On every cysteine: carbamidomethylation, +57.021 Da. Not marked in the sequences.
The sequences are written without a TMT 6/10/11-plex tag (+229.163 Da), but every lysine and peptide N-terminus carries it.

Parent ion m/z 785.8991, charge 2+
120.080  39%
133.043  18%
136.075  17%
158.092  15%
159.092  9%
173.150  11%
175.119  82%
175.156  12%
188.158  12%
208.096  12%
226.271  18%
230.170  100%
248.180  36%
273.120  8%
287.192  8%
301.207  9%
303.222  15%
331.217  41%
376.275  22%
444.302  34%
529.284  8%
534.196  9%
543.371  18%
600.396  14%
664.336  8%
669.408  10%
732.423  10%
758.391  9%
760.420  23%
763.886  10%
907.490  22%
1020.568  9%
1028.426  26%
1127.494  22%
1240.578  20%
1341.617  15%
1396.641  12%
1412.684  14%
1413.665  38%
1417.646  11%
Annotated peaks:
| m/z | ion |
|---|---|
| 120.080 | imm F |
| 133.043 | imm C(cam) |
| 158.092 | y(1)-NH3 |
| 175.119 | y(1) |
| 230.170 | cleaved tag |
| 273.120 | y(2)-NH3 |
| 303.222 | a(1) |
| 331.217 | b(1) |
| 444.302 | b(2) |
| 534.196 | y(4)-NH3 |
| 543.371 | b(3) |
| 600.396 | b(4) |
| 732.423 | a(5) |
| 760.420 | b(5) |
| 907.490 | b(6) |
| 1020.568 | b(7) |
| 1028.426 | y(8) |
| 1127.494 | y(9) |
| 1240.578 | y(10) |
Hits:
1. TLVGCFLCTDR (99%)
Modified residues: only the fixed ones; Formula: C64[13C]4H112N17[15N]O20S2; Bonds covered: 8 of 10; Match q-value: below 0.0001; Protein match: N-alpha-acetyltransferase 38, NatC auxiliary subunit (NAA38, Q9BRA0); Measured neutral mass: 1569.784 Da; Order not fixed by the main ion series: C8-D10

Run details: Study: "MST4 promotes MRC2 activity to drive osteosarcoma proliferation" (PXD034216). Source species: Homo sapiens. Recorded for this sample: strain: SaOS-2; material: osteosarcoma cells; tmt mix: MST4 overexpression and empty vector control, three replicates each. Digestion of the proteins employed trypsin. Precursors were fragmented using HCD; instrument: Orbitrap Fusion.